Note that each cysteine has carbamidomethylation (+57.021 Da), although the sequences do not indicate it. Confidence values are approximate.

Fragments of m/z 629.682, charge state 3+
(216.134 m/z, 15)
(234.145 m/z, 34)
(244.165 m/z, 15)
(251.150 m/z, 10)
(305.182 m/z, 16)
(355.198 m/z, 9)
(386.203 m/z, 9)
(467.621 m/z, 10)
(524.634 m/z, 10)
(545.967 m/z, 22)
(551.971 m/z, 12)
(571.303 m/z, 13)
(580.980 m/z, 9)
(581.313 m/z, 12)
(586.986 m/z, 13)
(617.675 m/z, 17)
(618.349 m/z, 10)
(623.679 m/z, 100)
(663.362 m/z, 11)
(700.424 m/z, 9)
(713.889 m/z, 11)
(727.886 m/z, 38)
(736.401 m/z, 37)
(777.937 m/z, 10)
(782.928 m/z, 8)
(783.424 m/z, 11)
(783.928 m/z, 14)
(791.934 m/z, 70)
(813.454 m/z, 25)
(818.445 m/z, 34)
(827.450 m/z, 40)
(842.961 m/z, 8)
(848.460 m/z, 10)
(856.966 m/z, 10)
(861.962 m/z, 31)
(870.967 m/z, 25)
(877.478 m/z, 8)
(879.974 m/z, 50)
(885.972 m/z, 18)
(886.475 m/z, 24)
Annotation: y2-H2O = 216.134 | y2 = 234.145 | y3 = 305.182 | y14 3+ = 524.634 | b10 2+ = 571.303 | p-H2O 3+ = 623.679 | b12 2+ = 663.362 | y12 2+ = 700.424 | b13 2+ = 727.886 | y14-NH3 2+ = 777.937 | b14-H2O 2+ = 782.928 | b14-NH3 2+ = 783.424 | b14-NH3 2+ M+1 = 783.928 | b14 2+ = 791.934 | b15-H2O 2+ = 818.445 | b15 2+ = 827.450 | b16-H2O 2+ = 861.962 | b16 2+ = 870.967 | y16-NH3 2+ = 885.972 | y16-NH3 2+ M+1 = 886.475
Peptide candidates: {"VSEGDRLRVELAEKASK": "good"}
Modified residues: none
Elemental formula: C79H139N25O28
Intensity explained: 63%
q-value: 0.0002
From protein: Myosin-10 (MYH10, P35580)
Location: 1268-1284
Species: Homo sapiens

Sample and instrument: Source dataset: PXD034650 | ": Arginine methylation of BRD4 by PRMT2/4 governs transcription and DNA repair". This one is from Homo sapiens. Conditions of this sample: strain: HEK293T; material: Myc-BRD4 immunoprecipitate gel band; genotype: overexpression of Myc-BRD4. The protease here was trypsin. Run on Orbitrap Fusion Lumos, fragmented with HCD.